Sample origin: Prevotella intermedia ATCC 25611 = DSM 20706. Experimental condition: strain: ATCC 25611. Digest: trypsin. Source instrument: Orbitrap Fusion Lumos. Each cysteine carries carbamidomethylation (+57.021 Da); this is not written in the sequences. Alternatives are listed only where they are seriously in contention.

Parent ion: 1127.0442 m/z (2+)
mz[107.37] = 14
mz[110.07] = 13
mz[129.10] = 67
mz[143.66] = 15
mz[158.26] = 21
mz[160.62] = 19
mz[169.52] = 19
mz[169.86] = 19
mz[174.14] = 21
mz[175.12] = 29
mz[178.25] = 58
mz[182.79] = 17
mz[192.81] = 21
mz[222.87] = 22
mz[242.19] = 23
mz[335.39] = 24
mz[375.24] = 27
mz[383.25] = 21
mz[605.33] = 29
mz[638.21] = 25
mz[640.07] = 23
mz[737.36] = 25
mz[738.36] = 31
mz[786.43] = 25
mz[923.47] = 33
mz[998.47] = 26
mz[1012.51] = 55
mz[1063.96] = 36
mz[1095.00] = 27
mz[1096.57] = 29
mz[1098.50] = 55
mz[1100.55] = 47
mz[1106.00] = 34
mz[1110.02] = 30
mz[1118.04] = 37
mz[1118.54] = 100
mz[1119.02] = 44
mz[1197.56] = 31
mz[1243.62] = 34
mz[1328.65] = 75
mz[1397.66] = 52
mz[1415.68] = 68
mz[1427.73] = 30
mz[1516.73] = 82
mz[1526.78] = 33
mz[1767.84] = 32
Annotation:
  175.12 y1 +R
  375.24 y3 +IS
  605.33 y5 +TE
  1096.57 y9
  1243.62 y10 +F
  1415.68 y12 +GD
  1516.73 y13 +T
  1767.84 y15 +NH
  998.47 y17++ +VE
  737.36 b6
  1397.66 y12-H2O
  1118.04 prec-H2O++
  1118.54 prec-NH3++
  110.07 imm(H)
What it could be:
1. KEVENHTGDFSYQITEISR 99%
Elemental formula: C97H149N27O35
Calculated mass: 2252.0709 Da
Mass error: +1.3 ppm
Bond coverage: 9 of 18
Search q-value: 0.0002